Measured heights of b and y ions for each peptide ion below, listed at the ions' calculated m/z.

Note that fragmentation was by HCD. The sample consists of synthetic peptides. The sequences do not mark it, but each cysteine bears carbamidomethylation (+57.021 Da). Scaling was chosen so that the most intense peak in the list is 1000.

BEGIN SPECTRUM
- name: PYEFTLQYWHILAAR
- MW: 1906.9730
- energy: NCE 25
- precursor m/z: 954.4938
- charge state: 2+
# Product m/z;Int.;label
175.1190;150;y1
246.1561;130;y2
261.1234;290;b2
317.1932;260;y3
390.1660;510;b3
430.2773;440;y4
537.2344;320;b4
543.3613;250;y5
635.8564;20;y10 2+
638.2820;220;b5
680.4202;500;y6
686.3802;80;y11 2+
751.3661;240;b6
759.9144;400;y12 2+
824.4357;620;y13 2+
866.4995;690;y7
879.4247;320;b7
905.9674;320;y14 2+
1029.5629;940;y8
1042.4880;220;b8
1157.6215;1000;y9
1228.5674;110;b9
1270.7054;550;y10
1365.6262;210;b10
1371.7532;480;y11
1478.7103;200;b11
1518.8217;340;y12
1591.7944;160;b12
1647.8641;210;y13
1662.8315;110;b13
1733.8687;100;b14
END SPECTRUM

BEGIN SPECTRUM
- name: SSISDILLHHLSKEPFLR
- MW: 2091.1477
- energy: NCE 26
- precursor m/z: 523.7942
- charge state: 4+
# Product m/z;Int.;label
175.0713;190;b2
175.1190;20;y1
266.6657;40;y4 2+
288.1554;30;b3
375.1874;20;b4
421.9034;10;y10 3+
438.7505;10;y7 2+
459.5981;10;y11 3+
495.2926;20;y8 2+
497.2928;50;y12 3+
532.3242;110;y4
534.9875;90;y13 3+
563.8220;60;y9 2+
573.3298;150;y14 3+
602.3405;1000;y15 3+
632.3515;80;y10 2+
640.0352;590;y16 3+
661.3668;30;y5
669.0458;100;y17 3+
688.8935;90;y11 2+
716.4014;10;b13 2+
745.4355;130;y12 2+
801.9775;30;y13 2+
859.4910;70;y14 2+
876.4938;20;y7
903.0071;70;y15 2+
END SPECTRUM

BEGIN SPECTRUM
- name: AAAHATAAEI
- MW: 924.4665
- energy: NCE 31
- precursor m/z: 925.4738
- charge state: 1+
# Product m/z;Int.;label
351.1775;840;b4
422.2146;1000;b5
523.2623;640;b6
594.2994;670;b7
665.3365;700;b8
712.3624;190;y7
794.3792;730;b9
END SPECTRUM

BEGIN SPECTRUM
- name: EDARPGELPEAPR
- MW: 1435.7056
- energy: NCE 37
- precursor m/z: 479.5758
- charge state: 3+
# Product m/z;Int.;label
175.1190;120;y1
272.1717;110;y2
285.1557;400;y5 2+
343.2088;440;y3
472.2514;460;y4
561.3067;10;y10 2+
569.3042;1000;y5
596.8253;90;y11 2+
626.2892;40;b6
654.3387;40;y12 2+
682.3882;30;y6
755.3318;370;b7
868.4159;50;b8
965.5051;30;y9
END SPECTRUM

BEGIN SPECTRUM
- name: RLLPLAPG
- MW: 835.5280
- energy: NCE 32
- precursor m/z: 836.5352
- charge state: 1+
# Product m/z;Int.;label
173.0921;417;y2
244.1292;683;y3
270.1924;600;b2
383.2765;783;b3
454.2660;683;y5
593.4133;650;b5
664.4504;1000;b6
END SPECTRUM